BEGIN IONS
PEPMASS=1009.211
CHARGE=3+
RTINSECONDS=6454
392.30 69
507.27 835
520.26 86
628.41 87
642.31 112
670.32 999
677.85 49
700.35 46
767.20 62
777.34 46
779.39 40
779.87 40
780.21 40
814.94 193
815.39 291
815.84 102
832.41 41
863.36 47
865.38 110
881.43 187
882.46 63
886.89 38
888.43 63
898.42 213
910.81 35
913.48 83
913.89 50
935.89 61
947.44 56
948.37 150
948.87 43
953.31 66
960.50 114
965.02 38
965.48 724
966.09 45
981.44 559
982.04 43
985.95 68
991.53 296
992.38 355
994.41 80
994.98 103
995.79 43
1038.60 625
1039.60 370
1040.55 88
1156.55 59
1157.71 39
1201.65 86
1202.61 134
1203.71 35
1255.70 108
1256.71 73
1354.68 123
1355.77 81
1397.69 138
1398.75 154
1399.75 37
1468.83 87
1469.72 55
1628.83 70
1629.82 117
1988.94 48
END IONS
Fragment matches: 1038.60 y8; 1039.60 y8 iso1; 815.39 b13++; 1397.69 y11; 1202.61 y21-H2O++; 1354.68 b11; 960.50 b7; 1255.70 b10; 994.98 b16++; 1468.83 b12; 628.41 b10++; 1201.65 y9; 520.26 y8++ or b8-H2O++; 913.48 b15++; 1355.77 b11 iso1; 1256.71 b10 iso1; 1628.83 b13; 1469.72 b12 iso1; 677.85 b11++; 863.36 b14++; 779.87 y12++
Best candidate: [TMTpro]-LVSGPSDPVVVNC[Carbamidomethyl]PVYPPFYLFVR 0.90
Molecular formula: C138[13C]7H218N30[15N]2O36S | Share of listed intensity explained: 30% | Precursor neutral mass: 3024.611 Da | Stretches of unproven order: L1-D7, P8-V10, P17-R24

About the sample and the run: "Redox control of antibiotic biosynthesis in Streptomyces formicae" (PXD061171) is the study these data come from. The sample was sourced from Streptomyces formicae. Sample conditions: material: whole-cell biomass; medium: SFM agar; time: 5 days growth. Proteins were subjected to digestion with trypsin. The instrument was Orbitrap Eclipse, and the fragmentation method was CID. Fragment m/z values are accurate only to about 0.5.